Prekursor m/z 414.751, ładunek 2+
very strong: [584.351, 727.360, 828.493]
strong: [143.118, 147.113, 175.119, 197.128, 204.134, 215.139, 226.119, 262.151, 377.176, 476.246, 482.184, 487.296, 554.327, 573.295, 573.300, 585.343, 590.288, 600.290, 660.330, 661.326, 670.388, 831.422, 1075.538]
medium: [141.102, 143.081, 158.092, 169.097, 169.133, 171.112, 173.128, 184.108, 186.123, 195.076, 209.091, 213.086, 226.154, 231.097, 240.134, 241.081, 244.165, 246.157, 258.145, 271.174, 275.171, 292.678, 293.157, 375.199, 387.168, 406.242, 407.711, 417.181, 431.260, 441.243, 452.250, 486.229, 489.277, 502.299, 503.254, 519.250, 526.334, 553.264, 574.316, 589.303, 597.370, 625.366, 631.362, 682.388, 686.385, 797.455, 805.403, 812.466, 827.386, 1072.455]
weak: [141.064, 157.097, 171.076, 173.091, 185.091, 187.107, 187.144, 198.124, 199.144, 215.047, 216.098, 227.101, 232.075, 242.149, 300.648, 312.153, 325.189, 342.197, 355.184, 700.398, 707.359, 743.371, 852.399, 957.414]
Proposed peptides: {"VPQKTAGK": "90%"}
PTMs: none; Formula: C36H65N11O11; Calculated mass: 827.4865 Da; Explained intensity: 21%; Backbone bonds with an ion: 5 of 7; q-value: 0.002; Species: Homo sapiens; Measured neutral mass: 827.487 Da; Order not shown by the fragments: V1-P2, K4-T5
Fragment matches: 147.113 (y1), 169.133 (a2), 186.123 (y2-H2O), 187.107 (y2-NH3), 197.128 (b2), 204.134 (y2), 258.145 (y3-NH3), 275.171 (y3), 325.189 (b3), 526.334 (a5), 554.327 (b5), 597.370 (a6), 625.366 (b6), 682.388 (b7), 828.493 (p)

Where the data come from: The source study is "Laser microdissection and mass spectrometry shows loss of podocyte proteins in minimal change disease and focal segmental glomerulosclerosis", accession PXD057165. Sample: Homo sapiens. Conditions of this sample: material: kidney glomeruli (laser-microdissected, FFPE biopsy); clinical group: membranous nephropathy. The proteins were cleaved with trypsin. Acquired on Q Exactive.